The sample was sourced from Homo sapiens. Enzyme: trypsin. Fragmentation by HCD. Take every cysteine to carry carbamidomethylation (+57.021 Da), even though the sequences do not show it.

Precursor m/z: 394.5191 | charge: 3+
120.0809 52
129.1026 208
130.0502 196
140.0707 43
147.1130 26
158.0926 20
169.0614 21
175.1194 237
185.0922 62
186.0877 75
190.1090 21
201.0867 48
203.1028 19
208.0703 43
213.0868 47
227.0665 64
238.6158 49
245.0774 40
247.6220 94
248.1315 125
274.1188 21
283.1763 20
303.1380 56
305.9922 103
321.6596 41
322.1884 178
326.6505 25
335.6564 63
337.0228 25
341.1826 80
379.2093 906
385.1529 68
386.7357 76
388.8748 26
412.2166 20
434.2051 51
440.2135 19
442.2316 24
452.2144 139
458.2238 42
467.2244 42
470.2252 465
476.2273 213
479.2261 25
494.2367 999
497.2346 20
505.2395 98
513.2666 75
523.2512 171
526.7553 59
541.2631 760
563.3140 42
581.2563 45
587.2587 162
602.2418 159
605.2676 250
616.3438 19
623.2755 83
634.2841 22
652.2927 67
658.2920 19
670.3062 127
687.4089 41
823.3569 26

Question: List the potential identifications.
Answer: ETKEAEDGFR (very strong)

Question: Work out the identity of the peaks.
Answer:
ion	m/z
imm F	120.08
y1-NH3+	158.09
y1+	175.12
y3++	190.11
int. EA	201.09
a2+	203.10
b2-H2O+	213.09
int. ED-H2O	227.07
y4-H2O++	238.62
int. ED	245.08
y4++	247.62
y5-H2O++	303.14
y2+	322.19
b6-H2O++	335.66
b3-H2O+	341.18
y3+	379.21
int. KEAE	458.22
y8-H2O++	467.22
b4-H2O+	470.23
y8++	476.23
y4+	494.24
y9++	526.76
b5-H2O+	541.26
y5-H2O+	605.27
y5+	623.28
b6-H2O+	670.31
y7+	823.36

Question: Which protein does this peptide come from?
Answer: Protein kinase C and casein kinase substrate in neurons protein 1 (PACSIN1, Q9BY11), residues 131 to 140; number of other genes with the same peptide: 1.

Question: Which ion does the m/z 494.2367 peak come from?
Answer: At m/z 494.2367 the ion is y4+, which denotes the last 4 residues (DGFR), charge 1+.

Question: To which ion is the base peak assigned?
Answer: m/z: 494.2367 | Ion: y4+ | Description: the last 4 residues (DGFR), charge 1+